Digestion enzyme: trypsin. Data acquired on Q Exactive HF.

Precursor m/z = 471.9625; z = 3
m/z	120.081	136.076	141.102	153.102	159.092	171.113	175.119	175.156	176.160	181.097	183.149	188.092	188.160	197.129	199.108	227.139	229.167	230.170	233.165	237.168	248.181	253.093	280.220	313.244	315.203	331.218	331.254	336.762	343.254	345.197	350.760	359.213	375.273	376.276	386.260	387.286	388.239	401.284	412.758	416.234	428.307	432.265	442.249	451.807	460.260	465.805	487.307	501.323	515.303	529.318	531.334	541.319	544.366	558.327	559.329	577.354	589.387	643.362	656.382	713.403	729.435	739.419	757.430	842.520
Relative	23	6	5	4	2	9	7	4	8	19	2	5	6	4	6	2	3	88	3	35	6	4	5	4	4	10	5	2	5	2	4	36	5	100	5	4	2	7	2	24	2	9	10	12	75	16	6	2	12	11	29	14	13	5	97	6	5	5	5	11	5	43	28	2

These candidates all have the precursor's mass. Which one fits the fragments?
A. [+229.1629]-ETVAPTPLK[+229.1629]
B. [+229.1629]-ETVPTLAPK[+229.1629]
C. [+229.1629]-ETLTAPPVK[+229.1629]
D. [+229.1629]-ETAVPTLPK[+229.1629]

B, that is, [+229.1629]-ETVPTLAPK[+229.1629].

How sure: 99%
Peak labels: y1 at 376.276, y2^2 at 237.168, y3 at 544.366, b1 at 359.213, b2 at 460.260, b3 at 559.329, b4 at 656.382, b5 at 757.430, b2-18 at 442.249, b3-18 at 541.319, b5-18 at 739.419, a1 at 331.218, a2 at 432.265, a3 at 531.334, a5 at 729.435, PT-28 internal at 171.113, PT-18 internal at 181.097, VP internal at 197.129, PT internal at 199.108, whole tag at 230.170